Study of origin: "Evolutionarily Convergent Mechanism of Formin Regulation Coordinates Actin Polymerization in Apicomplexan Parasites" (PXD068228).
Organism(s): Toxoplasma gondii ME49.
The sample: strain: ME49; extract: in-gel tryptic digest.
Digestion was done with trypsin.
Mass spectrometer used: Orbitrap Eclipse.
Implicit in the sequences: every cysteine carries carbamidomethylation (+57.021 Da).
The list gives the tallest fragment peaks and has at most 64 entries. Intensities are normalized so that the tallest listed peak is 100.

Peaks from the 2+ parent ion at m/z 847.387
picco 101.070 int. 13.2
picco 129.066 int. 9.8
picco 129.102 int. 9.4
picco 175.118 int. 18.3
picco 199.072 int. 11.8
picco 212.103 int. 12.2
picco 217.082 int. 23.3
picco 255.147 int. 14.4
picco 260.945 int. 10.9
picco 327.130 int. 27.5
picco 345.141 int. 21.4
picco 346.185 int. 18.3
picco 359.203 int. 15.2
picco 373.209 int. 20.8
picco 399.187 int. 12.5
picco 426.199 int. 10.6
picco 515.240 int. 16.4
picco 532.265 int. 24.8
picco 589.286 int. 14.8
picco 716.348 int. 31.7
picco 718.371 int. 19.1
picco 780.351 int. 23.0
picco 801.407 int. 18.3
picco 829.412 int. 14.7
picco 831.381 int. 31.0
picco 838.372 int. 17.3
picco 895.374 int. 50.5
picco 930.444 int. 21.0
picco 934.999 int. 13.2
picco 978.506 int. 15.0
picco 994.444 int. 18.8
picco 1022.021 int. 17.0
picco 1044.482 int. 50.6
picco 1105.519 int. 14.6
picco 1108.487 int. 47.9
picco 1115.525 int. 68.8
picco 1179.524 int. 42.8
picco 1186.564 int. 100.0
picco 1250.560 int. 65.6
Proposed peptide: GATDVAANVDTM[Oxidation]WGNR
Estimated confidence: 99%
Modifications: oxidation on M12; Chemical formula: C69H108N22O26S; Theoretical neutral mass: 1692.7526 Da; Matched intensity: 77%; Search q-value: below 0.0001; Protein match: Alpha-galactosidase (TGME49_254880, S8FD94); Location: 385-400; Precursor neutral mass: 1692.759 Da
Peak labels: y1 = 175.118, y3 = 346.185, y4 = 532.265, y6 = 780.351, y7 = 895.374, y8 = 994.444, y9 = 1108.487, y10 = 1179.524, y11 = 1250.560, b2 = 129.066, b4 = 345.141, y6-CH4SO = 716.348, y7-CH4SO = 831.381, y8-CH4SO = 930.444, y9-CH4SO = 1044.482, y10-CH4SO = 1115.525, y11-CH4SO = 1186.564, b3-H2O = 212.103, b4-H2O = 327.130, b5-H2O = 426.199, a2 = 101.070, parent-H2O^2+ = 838.372, internal TD-H2O = 199.072, internal TD = 217.082